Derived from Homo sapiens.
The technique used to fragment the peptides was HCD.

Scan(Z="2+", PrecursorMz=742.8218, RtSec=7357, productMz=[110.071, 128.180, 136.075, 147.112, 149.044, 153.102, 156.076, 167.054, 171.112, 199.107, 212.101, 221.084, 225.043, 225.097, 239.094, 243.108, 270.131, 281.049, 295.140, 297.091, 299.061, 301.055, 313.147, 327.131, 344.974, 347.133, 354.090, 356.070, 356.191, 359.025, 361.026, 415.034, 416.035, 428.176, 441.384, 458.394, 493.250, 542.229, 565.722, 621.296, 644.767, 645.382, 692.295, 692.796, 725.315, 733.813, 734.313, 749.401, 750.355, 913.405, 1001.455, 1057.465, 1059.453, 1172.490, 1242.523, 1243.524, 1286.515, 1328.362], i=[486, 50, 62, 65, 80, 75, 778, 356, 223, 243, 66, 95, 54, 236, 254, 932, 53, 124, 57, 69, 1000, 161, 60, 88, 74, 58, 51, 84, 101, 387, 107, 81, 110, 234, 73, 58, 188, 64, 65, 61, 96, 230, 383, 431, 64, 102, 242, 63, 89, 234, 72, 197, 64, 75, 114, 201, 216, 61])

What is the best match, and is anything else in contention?
  TPNDGSYEQHISH (prob. 99%)

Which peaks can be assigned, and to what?
243.108 y2
156.076 y1
110.071 imm(H)
692.796 y12^2 isotope
692.295 y12^2
199.107 b2
734.313 p-17^2
225.097 y2-18
913.405 y7
428.176 b4
171.112 a2
1057.465 y9
493.250 y4
1242.523 b11
733.813 p-18^2
356.191 y3
750.355 y6
327.131 internal PND
1172.490 y10
212.101 internal PN
136.075 imm(Y)
313.147 b3
295.140 b3-18

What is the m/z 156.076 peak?
Peak m/z 156.076 -> y1: the last residue (H), charge 1+.

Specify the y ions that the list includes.
y1, y2, y3, y4, y6, y7, y9, y10 and y12.